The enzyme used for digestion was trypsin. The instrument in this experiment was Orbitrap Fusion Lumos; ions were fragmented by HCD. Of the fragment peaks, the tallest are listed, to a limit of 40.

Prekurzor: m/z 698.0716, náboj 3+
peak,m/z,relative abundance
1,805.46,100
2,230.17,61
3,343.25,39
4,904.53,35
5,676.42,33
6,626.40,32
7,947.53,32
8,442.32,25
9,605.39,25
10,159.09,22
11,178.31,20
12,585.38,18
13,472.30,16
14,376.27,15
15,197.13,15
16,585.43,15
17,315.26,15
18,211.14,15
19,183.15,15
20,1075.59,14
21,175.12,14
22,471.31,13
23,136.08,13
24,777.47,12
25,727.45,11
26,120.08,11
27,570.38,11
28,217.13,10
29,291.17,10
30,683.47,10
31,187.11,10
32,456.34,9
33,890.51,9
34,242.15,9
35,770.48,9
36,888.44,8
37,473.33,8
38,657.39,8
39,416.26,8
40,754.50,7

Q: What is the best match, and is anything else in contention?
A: [+229.1629]-IVYAEVLQGYTPIIGAR
ID confidence: near certain, 99%

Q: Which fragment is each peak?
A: {"175.12": "y1", "416.26": "y4", "626.40": "y6", "727.45": "y7", "890.51": "y8", "947.53": "y9", "1075.59": "y10", "343.25": "b1", "442.32": "b2", "605.39": "b3", "676.42": "b4", "805.46": "b5", "904.53": "b6", "315.26": "a1", "777.47": "a5", "183.15": "internal PI-CO", "211.14": "internal PI", "242.15": "internal LQ", "136.08": "imm(Y)", "230.17": "whole tag"}

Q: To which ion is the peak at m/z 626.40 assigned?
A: The ion y6 gives the peak at m/z 626.40; it corresponds to the last 6 residues (PIIGAR), charge 1+.